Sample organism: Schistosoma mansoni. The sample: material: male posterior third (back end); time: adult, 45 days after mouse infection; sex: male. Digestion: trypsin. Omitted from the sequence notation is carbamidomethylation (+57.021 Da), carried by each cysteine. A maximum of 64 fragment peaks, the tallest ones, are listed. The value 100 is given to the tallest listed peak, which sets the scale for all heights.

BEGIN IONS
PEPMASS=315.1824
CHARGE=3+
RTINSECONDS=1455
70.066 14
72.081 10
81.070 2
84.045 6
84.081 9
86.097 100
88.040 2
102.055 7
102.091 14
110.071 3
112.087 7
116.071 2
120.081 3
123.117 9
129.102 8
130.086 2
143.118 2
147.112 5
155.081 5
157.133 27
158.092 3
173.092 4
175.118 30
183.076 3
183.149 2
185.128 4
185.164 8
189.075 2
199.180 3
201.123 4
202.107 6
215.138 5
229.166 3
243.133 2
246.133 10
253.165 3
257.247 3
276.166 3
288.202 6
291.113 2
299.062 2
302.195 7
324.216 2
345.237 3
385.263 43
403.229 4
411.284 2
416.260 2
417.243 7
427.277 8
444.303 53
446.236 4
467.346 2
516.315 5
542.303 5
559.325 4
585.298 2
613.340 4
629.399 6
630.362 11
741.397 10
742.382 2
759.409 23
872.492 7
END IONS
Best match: ALEADLRR (toss-up); LAEADRLR (toss-up)
The evidence is split between these peptides.
Observed mass: 942.525 Da
Interpreted peaks (top candidate):
y1	175.118
y3	444.303
y4	559.325
y5	630.362
y6	759.409
y7	872.492
b2	185.128
y1-NH3	158.092
y3-NH3	427.277
y4-NH3	542.303
y5-NH3	613.340
y6-H2O	741.397
y6-NH3	742.382
a2	157.133
int. LE-CO	215.138
int. LE	243.133
imm(E-H2O)	84.045
imm(L/I)	86.097
imm(D)	88.040
imm(E)	102.055
imm(R-NH3)	112.087